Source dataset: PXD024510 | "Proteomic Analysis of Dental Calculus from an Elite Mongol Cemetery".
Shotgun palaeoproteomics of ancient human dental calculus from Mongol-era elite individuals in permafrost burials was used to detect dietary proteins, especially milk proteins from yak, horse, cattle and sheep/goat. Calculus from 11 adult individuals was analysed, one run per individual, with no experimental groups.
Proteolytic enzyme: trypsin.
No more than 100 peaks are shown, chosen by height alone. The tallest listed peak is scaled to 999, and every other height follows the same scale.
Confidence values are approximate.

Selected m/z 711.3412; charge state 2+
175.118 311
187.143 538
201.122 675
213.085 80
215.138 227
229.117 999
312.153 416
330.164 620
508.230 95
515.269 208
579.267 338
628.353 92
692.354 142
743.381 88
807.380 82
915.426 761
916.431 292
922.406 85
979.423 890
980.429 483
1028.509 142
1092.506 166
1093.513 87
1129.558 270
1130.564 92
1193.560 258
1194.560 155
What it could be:
- VETLGDDIAWM(ox)R (confident)
Modifications: oxidation on M11
Molecular formula: C61H96N16O21S
Theoretical neutral mass: 1420.6657 Da
Precursor mass error: +1.5 ppm
Intensity explained: 99%
Cleavages seen: 9 of 11
Observed mass: 1420.668 Da
Explained peaks: 175.12 = y1 | 187.14 = int. TL-28 | 201.12 = a2 | 215.14 = int. TL | 229.12 = b2 | 312.15 = b3-18 | 330.16 = b3 | 508.23 = y3 | 515.27 = y4-64 | 579.27 = y4 | 628.35 = y5-64 | 692.35 = y5 | 743.38 = y6-64 | 807.38 = y6 | 915.43 = y8-64 | 916.43 = y8-64 13C | 922.41 = y7 | 979.42 = y8 | 980.43 = y8 13C | 1028.51 = y9-64 | 1092.51 = y9 | 1093.51 = y9 13C | 1129.56 = y10-64 | 1130.56 = y10-64 13C | 1193.56 = y10 | 1194.56 = y10 13C